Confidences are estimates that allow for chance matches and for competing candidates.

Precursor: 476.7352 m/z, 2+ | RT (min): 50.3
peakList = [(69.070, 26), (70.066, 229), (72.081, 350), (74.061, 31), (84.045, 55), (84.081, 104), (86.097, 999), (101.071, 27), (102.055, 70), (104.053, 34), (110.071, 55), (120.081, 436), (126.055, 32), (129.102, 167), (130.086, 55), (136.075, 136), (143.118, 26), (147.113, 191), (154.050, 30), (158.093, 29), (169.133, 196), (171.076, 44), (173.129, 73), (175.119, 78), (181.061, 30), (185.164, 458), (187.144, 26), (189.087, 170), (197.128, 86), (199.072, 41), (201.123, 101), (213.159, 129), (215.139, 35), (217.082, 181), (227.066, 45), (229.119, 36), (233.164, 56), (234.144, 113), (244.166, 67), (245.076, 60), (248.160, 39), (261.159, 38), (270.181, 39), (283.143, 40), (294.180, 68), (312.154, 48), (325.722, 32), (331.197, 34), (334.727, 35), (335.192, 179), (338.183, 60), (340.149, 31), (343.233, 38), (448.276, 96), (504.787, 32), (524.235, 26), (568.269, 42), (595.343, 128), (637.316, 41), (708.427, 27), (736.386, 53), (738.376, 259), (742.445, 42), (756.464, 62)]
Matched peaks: 147.113 = y1+ | 294.180 = y2+ | 524.235 = y4+ | 637.316 = y5+ | 736.386 = y6+ | 217.082 = b2+ | 129.102 = y1-H2O+ | 130.086 = y1-NH3+ | 199.072 = b2-H2O+ | 189.087 = a2+ | 72.081 = immonium V | 84.045 = immonium E-H2O | 84.081 = immonium K-NH3 | 86.097 = immonium L/I | 102.055 = immonium E | 120.081 = immonium F
Possible sequences:
* SEVLDN(deam)FK (moderate, 75%)
Neutral mass: 951.456 Da

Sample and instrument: enzyme=trypsin. Spectra from Q Exactive HF-X, fragmentation method HCD.